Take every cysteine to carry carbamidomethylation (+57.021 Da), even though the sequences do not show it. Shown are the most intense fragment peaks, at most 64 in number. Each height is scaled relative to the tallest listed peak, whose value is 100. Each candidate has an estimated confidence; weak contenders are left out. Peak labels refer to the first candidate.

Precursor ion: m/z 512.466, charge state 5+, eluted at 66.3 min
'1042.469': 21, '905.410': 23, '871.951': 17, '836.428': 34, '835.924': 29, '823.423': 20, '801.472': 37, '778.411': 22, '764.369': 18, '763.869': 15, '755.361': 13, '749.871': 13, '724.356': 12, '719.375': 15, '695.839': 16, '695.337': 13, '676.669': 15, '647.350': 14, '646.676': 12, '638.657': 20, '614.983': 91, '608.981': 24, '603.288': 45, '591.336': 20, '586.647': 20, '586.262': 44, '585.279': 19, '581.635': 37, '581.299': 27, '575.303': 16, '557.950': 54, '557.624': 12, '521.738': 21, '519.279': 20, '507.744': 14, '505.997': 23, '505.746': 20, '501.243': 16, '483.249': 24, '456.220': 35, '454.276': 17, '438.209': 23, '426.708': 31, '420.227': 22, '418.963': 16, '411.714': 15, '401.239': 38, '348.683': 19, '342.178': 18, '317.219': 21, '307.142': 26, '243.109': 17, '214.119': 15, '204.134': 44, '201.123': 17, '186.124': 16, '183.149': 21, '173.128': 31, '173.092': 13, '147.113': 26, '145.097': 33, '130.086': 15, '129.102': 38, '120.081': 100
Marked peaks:
Imm-F	120.081
y1-18	129.102
y1-17	130.086
int. TA-28	145.097
y1	147.113
int. TA	173.092
y2-18	186.124
y2	204.134
int. NV	214.119
b2	243.109
y3	317.219
b3	342.178
y7(2+)	401.239
b4-18	438.209
y4	454.276
b4	456.220
y13(3+)	519.279
y14(3+)	557.624
y15(3+)	581.299
y15(3+) iso1	581.635
b5-18	585.279
b5-17	586.262
y5	591.336
b5	603.288
y16(3+)	614.983
y13(2+)	778.411
y7	801.472
y14(2+)	835.924
y14(2+) iso1	836.428
Proposed peptide: QNVNFLTADGQRFEHPLHHLGK (99%)
Modifications: none; Calculated mass: 2557.2938 Da; Backbone bonds with an ion: 14 of 21; Source protein: Endoplasmic reticulum resident protein 44 isoform X2 (LOC113504396, A0A7E5WP10); Location: 395-416; Taxon: Trichoplusia ni; Residues whose order the peaks leave open: Q1-N2, G10-H15, P16-L17

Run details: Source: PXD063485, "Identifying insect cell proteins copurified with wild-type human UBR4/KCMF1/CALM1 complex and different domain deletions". Origin (species): Trichoplusia ni. The sample: strain: High Five cells; material: purified recombinant human UBR4/KCMF1/CALM1 complex with copurified insect proteins; extract: HisTrap affinity and size-exclusion purification. Digestion: trypsin. Data were collected with HCD fragmentation on Orbitrap Exploris 480.